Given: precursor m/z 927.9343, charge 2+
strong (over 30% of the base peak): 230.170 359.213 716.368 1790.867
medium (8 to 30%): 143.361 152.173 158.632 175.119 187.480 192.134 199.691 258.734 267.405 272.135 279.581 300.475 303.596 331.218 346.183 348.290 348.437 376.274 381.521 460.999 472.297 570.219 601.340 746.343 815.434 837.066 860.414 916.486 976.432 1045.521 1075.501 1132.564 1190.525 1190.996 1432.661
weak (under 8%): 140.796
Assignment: (tmt)-ELEDVTESAESM(ox)NR
Confidence in the match: very strong
PTMs: a TMT 6/10/11-plex tag on the N-terminus and oxidation on M12 | Molecular formula: C71[13C]4H124N19[15N]O32S | Error: +1.3 ppm | Cleavages seen: 9 of 13 | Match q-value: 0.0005 | Protein: Myosin-14 (MYH14, Q7Z406) | Protein positions: 1923-1936 | Order not fixed by the main ion series: A9-N13
Marked peaks:
  175.119 y1
  230.170 intact tag
  272.135 y2-NH3
  331.218 a1
  359.213 b1
  472.297 b2
  601.340 b3
  716.368 b4
  746.343 y7-CH4SO
  815.434 b5
  916.486 b6
  976.432 y9-CH4SO
  1045.521 b7
  1075.501 y10-CH4SO
  1132.564 b8
  1190.525 y11-CH4SO
  1432.661 y13-CH4SO

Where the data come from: Species: Homo sapiens. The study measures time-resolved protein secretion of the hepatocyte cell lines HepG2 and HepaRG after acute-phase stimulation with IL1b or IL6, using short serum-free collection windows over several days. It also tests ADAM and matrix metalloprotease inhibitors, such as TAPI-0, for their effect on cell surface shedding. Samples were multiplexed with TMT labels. Recorded for this sample: material: secretome (cell culture supernatant). Peptides were produced with trypsin as the protease. MS used: Q Exactive.